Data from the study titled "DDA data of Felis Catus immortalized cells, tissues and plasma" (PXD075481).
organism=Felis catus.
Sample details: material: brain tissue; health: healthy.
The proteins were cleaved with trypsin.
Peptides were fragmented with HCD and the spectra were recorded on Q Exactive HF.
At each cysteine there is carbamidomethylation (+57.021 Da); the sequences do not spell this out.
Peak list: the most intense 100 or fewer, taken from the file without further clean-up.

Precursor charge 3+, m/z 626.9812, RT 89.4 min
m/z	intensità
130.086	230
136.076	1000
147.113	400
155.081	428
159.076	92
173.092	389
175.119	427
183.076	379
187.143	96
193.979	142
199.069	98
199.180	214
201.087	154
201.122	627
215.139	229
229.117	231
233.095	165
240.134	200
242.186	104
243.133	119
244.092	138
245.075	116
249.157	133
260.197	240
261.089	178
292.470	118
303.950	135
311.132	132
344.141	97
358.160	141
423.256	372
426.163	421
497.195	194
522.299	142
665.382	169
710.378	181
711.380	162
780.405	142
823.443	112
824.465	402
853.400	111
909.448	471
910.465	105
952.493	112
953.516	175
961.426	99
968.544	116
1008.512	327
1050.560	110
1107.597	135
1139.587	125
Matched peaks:
136.076	imm. Y
201.122	internal VE-CO
909.448	y7
426.163	b4-H2O
147.113	y1
173.092	a2
183.076	b2-H2O
423.256	y3
1008.512	y8
260.197	y2
229.117	internal VE
130.086	y1-NH3
215.139	internal IE-CO
497.195	b5-H2O
665.382	y5
201.087	b2
780.405	y6
358.160	internal EDI
244.092	internal QD
1107.597	y9
311.132	b3-H2O
243.133	internal IE
245.075	internal ED
853.400	b8-H2O
242.186	y2-H2O
344.141	internal VED
Best candidate: EAQDAEKVVEDIEYLK, high, 99%
Mods: none
Elemental formula: C82H131N19O31
Error: -2.2 ppm
Share of listed intensity explained: 62%
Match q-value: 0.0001
Organism: Felis catus
Stretches of unproven order: E1-A2, Q3-K7, I12-E13